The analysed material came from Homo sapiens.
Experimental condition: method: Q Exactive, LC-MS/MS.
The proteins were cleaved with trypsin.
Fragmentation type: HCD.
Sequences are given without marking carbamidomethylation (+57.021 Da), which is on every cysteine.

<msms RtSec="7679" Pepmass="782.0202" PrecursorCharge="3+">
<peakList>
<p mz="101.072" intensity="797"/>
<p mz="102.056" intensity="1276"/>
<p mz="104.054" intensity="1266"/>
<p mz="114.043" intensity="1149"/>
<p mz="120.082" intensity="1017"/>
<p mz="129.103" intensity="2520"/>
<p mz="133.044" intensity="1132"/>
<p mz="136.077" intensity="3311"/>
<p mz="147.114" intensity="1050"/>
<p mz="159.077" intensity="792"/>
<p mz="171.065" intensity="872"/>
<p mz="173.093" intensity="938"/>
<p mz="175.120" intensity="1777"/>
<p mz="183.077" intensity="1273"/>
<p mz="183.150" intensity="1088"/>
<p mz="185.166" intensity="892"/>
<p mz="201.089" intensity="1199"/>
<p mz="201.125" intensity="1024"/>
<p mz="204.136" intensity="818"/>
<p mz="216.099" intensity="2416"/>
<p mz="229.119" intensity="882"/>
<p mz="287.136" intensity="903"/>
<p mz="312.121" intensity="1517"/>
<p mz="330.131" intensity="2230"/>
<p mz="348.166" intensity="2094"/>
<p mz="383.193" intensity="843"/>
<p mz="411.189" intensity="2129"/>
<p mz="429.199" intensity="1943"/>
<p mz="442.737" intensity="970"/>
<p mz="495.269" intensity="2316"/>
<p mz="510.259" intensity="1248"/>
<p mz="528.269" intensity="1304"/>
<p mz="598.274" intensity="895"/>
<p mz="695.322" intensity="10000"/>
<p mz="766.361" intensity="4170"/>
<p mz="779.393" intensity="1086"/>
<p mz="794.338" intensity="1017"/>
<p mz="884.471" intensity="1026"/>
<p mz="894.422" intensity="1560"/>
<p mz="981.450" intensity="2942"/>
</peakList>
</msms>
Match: EAEVVLCGGTESMSQ(+0.98)APYCVR (0.90)
Calculated monoisotopic mass: 2343.0181 Da
Error: +8.8 ppm
Explained intensity: 45%
Precursor neutral mass: 2343.039 Da
Order taken from the database: E1-A2, L6-M13, A16-V20
Peak identities: a1 102.056 | imm(M) 104.054 | imm(C(cam)) 133.044 | imm(Y) 136.077 | a2 173.093 | y1 175.120 | b2-H2O 183.077 | b2 201.089 | int(GGT) 216.099 | b3-H2O 312.121 | b3 330.131 | y6(2+) 383.193 | b4-H2O 411.189 | b4 429.199 | b5-H2O 510.259 | b5 528.269 | y7 894.422 | y8 981.450